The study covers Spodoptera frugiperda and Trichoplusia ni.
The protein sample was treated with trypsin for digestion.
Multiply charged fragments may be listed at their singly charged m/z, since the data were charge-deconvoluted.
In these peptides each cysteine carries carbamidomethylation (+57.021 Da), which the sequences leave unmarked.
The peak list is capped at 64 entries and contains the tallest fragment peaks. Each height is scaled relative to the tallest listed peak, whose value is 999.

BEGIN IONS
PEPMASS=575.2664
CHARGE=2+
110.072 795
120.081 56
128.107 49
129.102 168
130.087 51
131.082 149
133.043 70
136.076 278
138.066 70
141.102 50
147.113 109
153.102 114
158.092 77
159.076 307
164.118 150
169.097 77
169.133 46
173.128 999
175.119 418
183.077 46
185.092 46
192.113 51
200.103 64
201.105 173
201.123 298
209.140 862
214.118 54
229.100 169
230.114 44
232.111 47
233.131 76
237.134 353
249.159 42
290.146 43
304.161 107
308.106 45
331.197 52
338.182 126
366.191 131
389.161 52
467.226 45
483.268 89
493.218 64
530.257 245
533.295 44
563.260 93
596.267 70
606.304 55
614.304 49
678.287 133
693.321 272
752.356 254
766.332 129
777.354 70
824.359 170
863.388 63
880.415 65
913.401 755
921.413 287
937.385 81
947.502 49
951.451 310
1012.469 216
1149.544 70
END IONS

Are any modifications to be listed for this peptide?
No, there is none to report.

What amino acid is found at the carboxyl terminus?
Arginine, written R.

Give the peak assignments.
110.072 Imm-H
120.081 Imm-F
133.043 Imm-C(cam)
158.092 y1-NH3
175.119 y1
209.140 a2
237.134 b2
366.191 b3-H2O
389.161 y3-NH3
493.218 y4
606.304 y5
766.332 y6
913.401 y7
1012.469 y8

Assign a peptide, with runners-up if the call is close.
HVFCLSCAR
How sure: almost certain